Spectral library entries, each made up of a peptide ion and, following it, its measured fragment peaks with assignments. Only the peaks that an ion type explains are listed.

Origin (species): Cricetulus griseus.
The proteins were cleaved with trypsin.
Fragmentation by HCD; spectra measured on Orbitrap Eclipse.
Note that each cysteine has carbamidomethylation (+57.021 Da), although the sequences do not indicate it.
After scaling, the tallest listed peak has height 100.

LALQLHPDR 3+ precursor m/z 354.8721
mz=157.133 int=100 "a2"
mz=175.118 int=48 "y1"
mz=185.128 int=28 "b2"
mz=313.187 int=32 "internal-ALQ"
mz=319.174 int=15 "y5++"
mz=374.197 int=24 "y6-H2O++"
mz=374.689 int=31 "y6-NH3++"
mz=383.204 int=13 "y6++"
mz=387.198 int=84 "y3"
mz=439.744 int=39 "y7++"
mz=475.264 int=43 "y8++"
mz=524.255 int=65 "y4"
mz=637.339 int=70 "y5"
mz=765.400 int=36 "y6"
Conf.: 99%

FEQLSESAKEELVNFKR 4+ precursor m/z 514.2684
mz=175.119 int=61 "y1"
mz=249.124 int=100 "a2"
mz=277.118 int=36 "b2"
mz=564.326 int=78 "y4"
mz=581.829 int=18 "y9++"
mz=660.867 int=46 "y11++"
mz=663.393 int=38 "y5"
mz=725.389 int=31 "y12++"
mz=768.904 int=84 "y13++"
mz=1034.560 int=21 "y8"
Conf.: 99%